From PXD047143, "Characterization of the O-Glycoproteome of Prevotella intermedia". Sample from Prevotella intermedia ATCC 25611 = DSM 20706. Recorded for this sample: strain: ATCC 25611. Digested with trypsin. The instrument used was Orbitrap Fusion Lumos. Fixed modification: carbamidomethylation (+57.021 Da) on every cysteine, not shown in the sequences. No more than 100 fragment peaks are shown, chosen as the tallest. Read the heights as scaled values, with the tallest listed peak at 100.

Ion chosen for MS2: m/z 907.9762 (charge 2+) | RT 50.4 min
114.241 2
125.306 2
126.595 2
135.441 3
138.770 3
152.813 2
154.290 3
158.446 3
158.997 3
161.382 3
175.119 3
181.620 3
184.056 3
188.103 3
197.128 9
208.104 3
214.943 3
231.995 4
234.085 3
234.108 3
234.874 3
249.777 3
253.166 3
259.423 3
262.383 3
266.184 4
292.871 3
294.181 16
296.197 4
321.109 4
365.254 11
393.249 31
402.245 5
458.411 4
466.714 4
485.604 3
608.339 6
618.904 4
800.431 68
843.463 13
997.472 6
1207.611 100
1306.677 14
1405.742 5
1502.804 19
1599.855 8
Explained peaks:
- y(1), 175.119
- y(3), 402.245
- y(8), 997.472
- y(10), 1207.611
- y(11), 1306.677
- y(12), 1405.742
- y(13), 1502.804
- y(14), 1599.855
- y(14)++, 800.431
- b(6), 608.339
- a(2), 188.103
- internal-PV, 197.128
- internal-PPV, 294.181
- internal-PVV, 296.197
- internal-PPVV, 393.249
Putative IDs:
1. NTPPVVPIYTAMENLR: 0.99
Elemental formula: C81H131N21O24S
Matched intensity: 73%
Backbone bonds with an ion: 8 of 15
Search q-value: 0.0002
From protein: Phosphoserine aminotransferase (serC, A0A2D3L5L3)
Species: Prevotella intermedia
Measured neutral mass: 1813.938 Da
Cleavage: one end was not made by the enzyme